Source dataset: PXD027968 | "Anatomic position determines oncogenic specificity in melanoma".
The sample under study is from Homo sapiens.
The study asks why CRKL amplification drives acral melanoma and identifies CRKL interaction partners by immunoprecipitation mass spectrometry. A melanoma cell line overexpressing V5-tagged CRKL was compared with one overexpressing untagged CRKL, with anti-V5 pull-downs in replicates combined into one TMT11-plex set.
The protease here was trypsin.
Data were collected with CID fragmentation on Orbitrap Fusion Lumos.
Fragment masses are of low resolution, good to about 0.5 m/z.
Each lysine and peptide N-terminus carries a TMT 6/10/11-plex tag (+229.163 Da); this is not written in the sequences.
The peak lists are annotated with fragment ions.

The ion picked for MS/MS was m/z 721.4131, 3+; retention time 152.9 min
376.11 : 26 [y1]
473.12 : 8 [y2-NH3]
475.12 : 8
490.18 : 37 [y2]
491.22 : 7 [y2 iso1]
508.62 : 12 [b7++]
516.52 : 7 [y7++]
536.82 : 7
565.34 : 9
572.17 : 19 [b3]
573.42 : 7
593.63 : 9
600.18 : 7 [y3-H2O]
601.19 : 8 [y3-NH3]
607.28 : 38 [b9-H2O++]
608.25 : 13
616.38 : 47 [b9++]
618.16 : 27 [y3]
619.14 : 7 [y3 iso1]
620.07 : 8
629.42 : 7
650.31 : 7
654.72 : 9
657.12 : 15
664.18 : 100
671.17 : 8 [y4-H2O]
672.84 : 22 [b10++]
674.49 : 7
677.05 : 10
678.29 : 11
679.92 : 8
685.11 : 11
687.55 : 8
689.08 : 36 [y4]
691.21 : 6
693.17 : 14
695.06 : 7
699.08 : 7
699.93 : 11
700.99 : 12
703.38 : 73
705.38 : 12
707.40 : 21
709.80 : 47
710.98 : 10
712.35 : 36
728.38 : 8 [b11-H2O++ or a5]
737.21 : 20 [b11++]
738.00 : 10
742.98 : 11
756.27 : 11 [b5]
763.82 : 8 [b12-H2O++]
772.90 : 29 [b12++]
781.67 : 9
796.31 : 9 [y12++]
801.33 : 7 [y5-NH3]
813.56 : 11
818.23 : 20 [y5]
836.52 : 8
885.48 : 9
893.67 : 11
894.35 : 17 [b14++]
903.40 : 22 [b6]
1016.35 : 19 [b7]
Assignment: VNEIAFINTLEAQNK, probability 0.99
Modifications: only the fixed ones; Intensity explained: 46%; Bond coverage: 11 of 14; From protein: S phase cyclin A-associated protein in the endoplasmic reticulum (SCAPER, Q9BY12); Position in protein: 623-637